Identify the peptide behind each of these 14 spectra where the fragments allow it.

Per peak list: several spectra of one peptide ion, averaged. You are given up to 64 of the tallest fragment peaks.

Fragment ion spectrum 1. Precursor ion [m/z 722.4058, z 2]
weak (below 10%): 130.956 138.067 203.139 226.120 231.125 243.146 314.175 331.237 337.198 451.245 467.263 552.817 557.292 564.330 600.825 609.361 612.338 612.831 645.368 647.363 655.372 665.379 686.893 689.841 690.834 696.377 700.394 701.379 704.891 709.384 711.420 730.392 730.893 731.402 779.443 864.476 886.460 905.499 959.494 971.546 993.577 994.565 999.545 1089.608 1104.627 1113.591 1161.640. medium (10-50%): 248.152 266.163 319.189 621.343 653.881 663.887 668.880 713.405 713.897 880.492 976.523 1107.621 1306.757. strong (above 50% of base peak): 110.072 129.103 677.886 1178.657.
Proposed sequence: HKANLTAQINKLA + a sodium ion in place of a proton (+21.982 Da) (site open)
Assignment confidence: 0.99
Ions assigned: 1178.66 = y11; 110.07 = Imm-H; 266.16 = b2; 653.88 = y12++; 713.90 = parent-NH3++; 1107.62 = y10; 248.15 = b2-H2O; 713.41 = parent-H2O++; 1306.76 = y12; 880.49 = y8; 319.19 = b3-H2O; 337.20 = b3; 993.58 = y9; 1161.64 = y11-NH3; 779.44 = y7; 1089.61 = y10-H2O; 564.33 = b5; 467.26 = y4; 451.25 = b4; 864.48 = b8; 647.36 = b6-H2O; 645.37 = y12-NH3++; 994.57 = y9 isotope; 243.15 = internal-NK; 665.38 = b6

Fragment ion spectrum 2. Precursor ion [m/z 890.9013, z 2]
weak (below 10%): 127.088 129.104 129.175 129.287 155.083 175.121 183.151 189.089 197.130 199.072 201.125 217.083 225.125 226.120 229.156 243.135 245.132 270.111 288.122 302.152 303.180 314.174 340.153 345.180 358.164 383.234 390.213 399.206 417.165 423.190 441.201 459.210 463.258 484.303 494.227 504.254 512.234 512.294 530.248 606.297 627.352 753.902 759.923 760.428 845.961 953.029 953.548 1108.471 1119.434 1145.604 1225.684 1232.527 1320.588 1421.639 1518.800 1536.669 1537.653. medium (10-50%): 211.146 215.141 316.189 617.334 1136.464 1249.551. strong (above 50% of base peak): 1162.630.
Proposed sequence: EIDTAICNSLGGCNSQR
Assignment confidence: 0.90
Ions assigned: 215.14 = a2; 441.20 = b4-H2O; 175.12 = y1; 530.25 = b5; 225.13 = b2-H2O; 512.23 = b5-H2O; 340.15 = b3-H2O; 504.25 = y4; 243.14 = b2; 390.21 = y3; 459.21 = b4; 303.18 = y2; 358.16 = b3

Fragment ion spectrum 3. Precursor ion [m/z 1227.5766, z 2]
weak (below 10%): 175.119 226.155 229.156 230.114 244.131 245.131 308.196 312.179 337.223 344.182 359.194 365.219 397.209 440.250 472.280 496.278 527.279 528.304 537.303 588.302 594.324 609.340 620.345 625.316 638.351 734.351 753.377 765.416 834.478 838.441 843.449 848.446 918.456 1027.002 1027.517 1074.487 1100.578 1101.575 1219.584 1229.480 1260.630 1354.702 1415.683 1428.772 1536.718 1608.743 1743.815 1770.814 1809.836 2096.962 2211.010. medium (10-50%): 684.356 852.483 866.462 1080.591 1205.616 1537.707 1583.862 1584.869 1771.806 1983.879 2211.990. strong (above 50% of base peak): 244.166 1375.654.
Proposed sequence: WTDSREIGEALYDAYPDIDPK
Assignment confidence: 0.80
Other possibilities: WTDSREIGEALYDAYPDLDPK, probability 0.10
Ions assigned (best match): 244.17 = y2; 1537.71 = b13 isotope; 684.36 = y6; 226.16 = y2-H2O; 1536.72 = b13; 472.28 = y4; 2211.01 = b19; 1770.81 = b15; 918.46 = y8; 359.19 = y3; 1074.49 = b9

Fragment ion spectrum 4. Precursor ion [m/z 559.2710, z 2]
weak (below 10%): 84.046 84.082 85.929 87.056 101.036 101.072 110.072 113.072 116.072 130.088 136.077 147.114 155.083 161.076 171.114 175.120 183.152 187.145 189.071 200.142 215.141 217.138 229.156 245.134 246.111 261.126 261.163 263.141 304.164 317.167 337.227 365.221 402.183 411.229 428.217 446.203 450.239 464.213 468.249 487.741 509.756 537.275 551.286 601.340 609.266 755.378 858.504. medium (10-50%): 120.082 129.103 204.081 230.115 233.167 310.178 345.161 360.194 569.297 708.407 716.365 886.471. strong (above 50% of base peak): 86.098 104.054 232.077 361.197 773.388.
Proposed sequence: GM(+43.01)LGFTGTYK
Assignment confidence: 0.99
Ions assigned: 104.05 = Imm-M; 86.10 = Imm-L/I; 773.39 = y7; 232.08 = b2; 120.08 = Imm-F; 886.47 = y8; 204.08 = a2; 569.30 = y5; 129.10 = y1-H2O; 310.18 = y2; 345.16 = b3; 716.37 = y6; 468.25 = y4; 402.18 = b4; 147.11 = y1; 84.08 = Imm-K-NH3; 317.17 = a3; 755.38 = y7-H2O; 136.08 = Imm-Y; 411.23 = y3; 551.29 = y5-H2O; 130.09 = y1-NH3; 171.11 = internal-LG; 450.24 = y4-H2O

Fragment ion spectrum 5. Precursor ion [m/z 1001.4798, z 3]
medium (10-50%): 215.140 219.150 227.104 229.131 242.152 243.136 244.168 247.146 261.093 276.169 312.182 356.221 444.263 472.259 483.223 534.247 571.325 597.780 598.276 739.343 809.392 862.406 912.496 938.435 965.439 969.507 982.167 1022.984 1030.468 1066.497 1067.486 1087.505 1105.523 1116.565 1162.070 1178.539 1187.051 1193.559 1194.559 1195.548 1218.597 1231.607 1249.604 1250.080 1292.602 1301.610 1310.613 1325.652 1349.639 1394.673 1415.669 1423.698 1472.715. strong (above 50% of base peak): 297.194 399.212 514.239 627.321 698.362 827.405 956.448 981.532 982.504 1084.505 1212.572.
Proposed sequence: CLNPGGIFVAQNGVC(+57.02)FLQQEEAIDSHR
Assignment confidence: 0.90
Ions assigned: 1084.51 = y9; 956.45 = y8; 399.21 = y3; 827.41 = y7; 1212.57 = y10; 514.24 = y4; 698.36 = y6; 627.32 = y5; 472.26 = internal-PGGIF; 1195.55 = y10-NH3; 1325.65 = y11; 219.15 = internal-FV-CO; 598.28 = y10-NH3++; 1067.49 = y9-NH3; 571.33 = internal-PGGIFV; 1472.72 = y12; 1194.56 = y10-H2O; 597.78 = y10-H2O++; 534.25 = y9-NH3++; 1066.50 = y9-H2O; 247.15 = internal-FV; 938.44 = y8-H2O; 312.18 = y2; 809.39 = y7-H2O; 242.15 = internal-LQ

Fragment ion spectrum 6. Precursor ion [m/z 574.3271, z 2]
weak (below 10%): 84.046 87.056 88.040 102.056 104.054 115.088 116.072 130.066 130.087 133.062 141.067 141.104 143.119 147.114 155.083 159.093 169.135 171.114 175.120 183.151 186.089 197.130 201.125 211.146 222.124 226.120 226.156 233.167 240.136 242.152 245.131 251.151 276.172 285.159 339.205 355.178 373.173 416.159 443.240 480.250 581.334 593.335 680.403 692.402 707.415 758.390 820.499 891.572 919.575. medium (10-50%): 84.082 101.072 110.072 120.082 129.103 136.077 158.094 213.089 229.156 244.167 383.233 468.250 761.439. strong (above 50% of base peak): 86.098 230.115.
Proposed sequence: VAAADLALFTR
Assignment confidence: 0.90
Ions assigned: 86.10 = Imm-L/I; 120.08 = Imm-F; 158.09 = y1-NH3; 171.11 = b2; 143.12 = a2; 175.12 = y1; 242.15 = b3; 707.42 = b8-H2O; 276.17 = y2; 88.04 = Imm-D

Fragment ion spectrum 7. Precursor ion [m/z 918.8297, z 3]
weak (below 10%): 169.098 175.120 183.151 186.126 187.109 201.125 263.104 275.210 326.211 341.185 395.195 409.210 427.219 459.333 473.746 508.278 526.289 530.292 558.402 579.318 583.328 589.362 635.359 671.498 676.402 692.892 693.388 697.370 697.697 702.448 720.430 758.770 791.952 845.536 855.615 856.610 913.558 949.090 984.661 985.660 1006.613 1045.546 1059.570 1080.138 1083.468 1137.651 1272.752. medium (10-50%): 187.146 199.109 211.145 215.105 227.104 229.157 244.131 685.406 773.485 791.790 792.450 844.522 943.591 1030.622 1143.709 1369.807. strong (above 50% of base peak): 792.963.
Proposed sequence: VIC(+57.02)FSPDHSKTLPELSVAALTEIVK
Assignment confidence: 0.90
Ions assigned: 685.41 = y13++; 844.52 = y8; 1030.62 = y10; 1143.71 = y11; 1369.81 = y13; 773.49 = y7; 943.59 = y9; 229.16 = y2-NH3; 845.54 = y8 isotope; 1272.75 = y12; 702.45 = y6; 427.22 = internal-PELS; 589.36 = y5; 676.40 = y13-H2O++; 526.29 = internal-PELSV

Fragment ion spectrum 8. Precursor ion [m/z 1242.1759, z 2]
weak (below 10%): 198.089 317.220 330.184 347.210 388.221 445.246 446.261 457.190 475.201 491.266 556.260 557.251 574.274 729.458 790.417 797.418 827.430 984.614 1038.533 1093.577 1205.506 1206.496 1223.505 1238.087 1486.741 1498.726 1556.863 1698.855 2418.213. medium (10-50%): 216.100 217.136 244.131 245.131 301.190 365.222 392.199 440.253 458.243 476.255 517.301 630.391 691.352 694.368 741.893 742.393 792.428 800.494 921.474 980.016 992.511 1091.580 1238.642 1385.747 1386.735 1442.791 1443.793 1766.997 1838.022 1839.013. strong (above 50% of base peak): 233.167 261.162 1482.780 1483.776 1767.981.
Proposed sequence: KIQRFLSQPFFVAEVFTGSPGK
Assignment confidence: 0.90
Ions assigned: 1483.78 = y14 isotope; 1482.78 = y14; 1238.64 = y12; 301.19 = y3; 992.51 = y10; 1091.58 = y11; 392.20 = internal-PFF; 742.39 = y14++ isotope; 921.47 = y9; 476.26 = internal-FLSQ; 792.43 = y8; 691.35 = internal-PFFVAE; 741.89 = y14++; 445.25 = y5; 491.27 = internal-PFFV; 388.22 = y4; 797.42 = y15-NH3++

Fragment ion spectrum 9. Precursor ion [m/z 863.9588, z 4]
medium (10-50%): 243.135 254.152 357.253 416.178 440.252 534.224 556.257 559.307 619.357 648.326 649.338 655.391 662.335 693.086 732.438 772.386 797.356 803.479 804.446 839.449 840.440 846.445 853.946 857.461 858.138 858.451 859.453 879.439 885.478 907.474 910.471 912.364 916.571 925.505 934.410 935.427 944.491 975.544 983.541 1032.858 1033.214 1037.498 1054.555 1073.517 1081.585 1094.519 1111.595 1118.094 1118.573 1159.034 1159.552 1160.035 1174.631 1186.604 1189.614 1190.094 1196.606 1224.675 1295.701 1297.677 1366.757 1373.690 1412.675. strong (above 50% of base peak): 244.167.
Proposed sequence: ATNELHLMYLHATDKVLKDDN(+0.98)LLALFDIPK
Assignment confidence: 0.90
Ions assigned: 244.17 = y2; 803.48 = y7; 916.57 = y8; 846.45 = b22+++; 859.45 = parent-H2O++++; 910.47 = b8; 1186.60 = b10; 975.54 = y25+++; 662.34 = b11++; 732.44 = y6; 648.33 = b6-H2O; 1073.52 = b9; 357.25 = y3; 1032.86 = b27+++; 619.36 = y5; 797.36 = b14-NH3++; 416.18 = b4; 649.34 = b6-H2O isotope

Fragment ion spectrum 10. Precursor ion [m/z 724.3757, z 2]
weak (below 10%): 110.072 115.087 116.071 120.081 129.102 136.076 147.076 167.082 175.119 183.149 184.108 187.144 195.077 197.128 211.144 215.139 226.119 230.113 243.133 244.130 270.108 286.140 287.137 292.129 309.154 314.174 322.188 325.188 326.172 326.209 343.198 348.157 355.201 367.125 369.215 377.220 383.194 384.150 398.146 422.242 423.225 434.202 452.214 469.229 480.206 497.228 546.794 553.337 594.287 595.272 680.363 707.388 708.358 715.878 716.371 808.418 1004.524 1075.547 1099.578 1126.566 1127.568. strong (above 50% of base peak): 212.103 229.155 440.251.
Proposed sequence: AGVEAGRGLWEFR
Assignment confidence: 0.60
Other possibilities: other, probability 0.40
Ions assigned: 322.19 = y2; 175.12 = y1; 716.37 = parent-NH3++ isotope; 120.08 = Imm-F; 680.36 = b8-H2O; 1126.57 = b11; 715.88 = parent-NH3++; 434.20 = y3-NH3

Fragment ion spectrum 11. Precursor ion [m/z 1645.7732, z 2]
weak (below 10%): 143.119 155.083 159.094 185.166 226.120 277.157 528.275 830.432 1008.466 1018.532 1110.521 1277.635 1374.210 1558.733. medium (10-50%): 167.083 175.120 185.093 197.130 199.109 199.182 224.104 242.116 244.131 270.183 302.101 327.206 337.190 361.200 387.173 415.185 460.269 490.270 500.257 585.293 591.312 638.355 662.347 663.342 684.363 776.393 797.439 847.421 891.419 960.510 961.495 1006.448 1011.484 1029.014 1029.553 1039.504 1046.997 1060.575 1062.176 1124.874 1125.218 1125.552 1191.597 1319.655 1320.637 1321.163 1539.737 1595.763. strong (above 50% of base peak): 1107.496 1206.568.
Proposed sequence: GTHM(+15.99)APIM(+15.99)SHGLATNSIGYLVTDDNAMVWR
Assignment confidence: 0.85
Other possibilities: other, probability 0.15
Ions assigned: 1107.50 = y9; 1206.57 = y10; 175.12 = y1; 891.42 = y7; 1006.45 = y8; 776.39 = y6; 361.20 = y2; 591.31 = y4; 460.27 = y3; 1319.66 = y11; 662.35 = y5; 1320.64 = y11 isotope; 1539.74 = y13; 663.34 = y5 isotope; 277.16 = internal-YL; 159.09 = Imm-W; 1558.73 = b29++

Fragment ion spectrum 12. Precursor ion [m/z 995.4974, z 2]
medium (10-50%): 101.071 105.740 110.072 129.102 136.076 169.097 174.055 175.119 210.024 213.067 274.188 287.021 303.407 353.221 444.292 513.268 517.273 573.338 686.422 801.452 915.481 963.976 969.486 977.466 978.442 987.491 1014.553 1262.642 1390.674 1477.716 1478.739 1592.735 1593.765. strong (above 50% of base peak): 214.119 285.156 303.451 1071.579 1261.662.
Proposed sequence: VNALDSEW(+3.99)GVNDLEAVVR
Assignment confidence: 0.99
Ions assigned: 285.16 = b3; 1071.58 = y10; 214.12 = b2; 1261.66 = y11; 915.48 = y8; 175.12 = y1; 1592.74 = y14; 274.19 = y2; 1478.74 = y13 isotope; 1477.72 = y13; 1593.77 = y14 isotope; 513.27 = b5; 801.45 = y7; 444.29 = y4; 686.42 = y6; 1014.55 = y9; 1390.67 = y12; 573.34 = y5

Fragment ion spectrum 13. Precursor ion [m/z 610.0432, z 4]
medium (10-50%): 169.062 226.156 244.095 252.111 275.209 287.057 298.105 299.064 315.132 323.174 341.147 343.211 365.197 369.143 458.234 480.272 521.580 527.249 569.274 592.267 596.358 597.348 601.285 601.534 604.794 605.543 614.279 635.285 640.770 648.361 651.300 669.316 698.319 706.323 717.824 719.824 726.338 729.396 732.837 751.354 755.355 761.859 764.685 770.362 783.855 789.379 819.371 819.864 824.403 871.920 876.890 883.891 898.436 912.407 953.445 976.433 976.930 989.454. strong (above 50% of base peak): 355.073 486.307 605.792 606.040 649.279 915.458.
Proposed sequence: ANEAYLQGQLGNPKGEDQPNKK and a potassium ion in place of a proton (+37.956 Da), position not fixed by the fragments
Assignment confidence: 0.90
Ions assigned: 606.04 = parent-NH3++++ isotope; 915.46 = y8; 605.79 = parent-NH3++++; 486.31 = y4; 761.86 = b14++; 605.54 = parent-H2O++++; 597.35 = y5-NH3; 169.06 = b2-NH3; 976.93 = b18++ isotope; 912.41 = b17++; 976.43 = b18++; 729.40 = y6; 341.15 = internal-DQP; 789.38 = y21+++; 751.35 = y20+++; 275.21 = y2; 458.23 = y8++; 365.20 = y6++; 527.25 = internal-PKGED; 898.44 = y8-NH3

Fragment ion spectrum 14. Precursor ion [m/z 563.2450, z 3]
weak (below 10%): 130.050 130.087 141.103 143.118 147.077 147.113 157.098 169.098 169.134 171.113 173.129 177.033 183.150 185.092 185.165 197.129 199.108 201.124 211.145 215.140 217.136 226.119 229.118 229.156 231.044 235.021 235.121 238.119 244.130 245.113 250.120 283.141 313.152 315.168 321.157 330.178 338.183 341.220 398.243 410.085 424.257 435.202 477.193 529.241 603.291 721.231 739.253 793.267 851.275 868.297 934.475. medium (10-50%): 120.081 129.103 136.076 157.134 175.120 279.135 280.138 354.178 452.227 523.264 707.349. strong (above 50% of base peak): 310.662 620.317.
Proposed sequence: FC(+305.07)PTGGISPANYR
Assignment confidence: 0.99
Ions assigned: 620.32 = y5; 310.66 = y5++; 707.35 = y6; 523.26 = y4; 120.08 = Imm-F; 452.23 = y3; 175.12 = y1; 354.18 = y6++; 136.08 = Imm-Y; 868.30 = b6; 157.10 = internal-SP-CO; 201.12 = internal-IS; 171.11 = internal-GI; 313.15 = internal-PTGG; 141.10 = internal-PA-CO; 185.09 = internal-SP; 199.11 = internal-PT; 793.27 = b5-H2O; 603.29 = y5-NH3; 169.10 = internal-PA; 143.12 = internal-GI-CO; 283.14 = internal-PAN; 173.13 = internal-IS-CO; 338.18 = y2; 315.17 = internal-GGIS; 435.20 = y3-NH3; 934.48 = y9; 321.16 = y2-NH3

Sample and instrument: Taxonomy: Escherichia coli. Peptide fragmentation: HCD.